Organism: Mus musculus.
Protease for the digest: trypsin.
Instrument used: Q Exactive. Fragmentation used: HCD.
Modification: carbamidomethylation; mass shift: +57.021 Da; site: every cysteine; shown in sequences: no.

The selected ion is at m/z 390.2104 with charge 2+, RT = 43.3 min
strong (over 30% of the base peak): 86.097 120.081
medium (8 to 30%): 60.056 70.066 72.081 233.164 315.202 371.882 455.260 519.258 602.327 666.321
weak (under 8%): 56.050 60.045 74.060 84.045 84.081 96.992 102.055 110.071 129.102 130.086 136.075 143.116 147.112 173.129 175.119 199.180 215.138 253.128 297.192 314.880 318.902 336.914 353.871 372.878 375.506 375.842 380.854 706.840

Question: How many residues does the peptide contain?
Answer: 7 residues long.

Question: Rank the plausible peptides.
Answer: LFGM(+15.99)PAK
Probability correct: 0.95

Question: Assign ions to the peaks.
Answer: 70.07 [imm P] | 84.08 [imm K-NH3] | 86.10 [imm L/I] | 120.08 [imm F] | 129.10 [y1-H2O] | 130.09 [y1-NH3] | 147.11 [y1] | 233.16 [a2] | 297.19 [y3-H2O] | 315.20 [y3] | 455.26 [y5-CH4SO] | 519.26 [y5] | 602.33 [y6-CH4SO] | 666.32 [y6]

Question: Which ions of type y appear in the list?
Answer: y1, y3, y5 and y6.

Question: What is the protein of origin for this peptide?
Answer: Sodium bicarbonate cotransporter 3 (Slc4a7, Q8BTY2), residues 844 to 850 (other genes whose proteins hold it: 1).

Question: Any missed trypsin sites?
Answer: Zero.

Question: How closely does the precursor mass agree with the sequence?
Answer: Taking 390.2096 as the calculated m/z, the error equals +1.9 ppm.